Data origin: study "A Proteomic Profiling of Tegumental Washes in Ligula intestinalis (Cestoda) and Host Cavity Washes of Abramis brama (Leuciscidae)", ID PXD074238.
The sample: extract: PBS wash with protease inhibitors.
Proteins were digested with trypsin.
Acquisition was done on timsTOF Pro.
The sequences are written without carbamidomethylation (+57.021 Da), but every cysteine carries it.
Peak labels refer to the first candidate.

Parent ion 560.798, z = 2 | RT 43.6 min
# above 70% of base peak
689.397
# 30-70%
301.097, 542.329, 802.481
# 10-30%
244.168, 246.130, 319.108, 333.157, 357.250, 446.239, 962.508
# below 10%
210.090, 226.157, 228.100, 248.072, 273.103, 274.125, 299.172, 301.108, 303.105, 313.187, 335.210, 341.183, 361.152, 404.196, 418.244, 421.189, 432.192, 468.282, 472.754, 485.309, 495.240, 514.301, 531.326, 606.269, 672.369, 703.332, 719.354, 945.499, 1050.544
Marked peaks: 226.16 y2-H2O, 244.17 y2, 248.07 internal-SC, 299.17 internal-GQI, 301.10 b3-H2O, 319.11 b3, 333.16 internal-FGQ, 357.25 y3, 361.15 internal-SCL, 404.20 a4, 421.19 internal-CLF, 432.19 b4, 446.24 internal-LFGQ, 468.28 y4-NH3, 485.31 y4, 542.33 y5, 672.37 y6-NH3, 689.40 y6, 802.48 y7, 945.50 y8-NH3, 962.51 y8
Match: ASCLFGQIPK 0.99
PTMs: only the fixed ones; Molecular formula: C50H81N13O14S; Explained intensity: 80%; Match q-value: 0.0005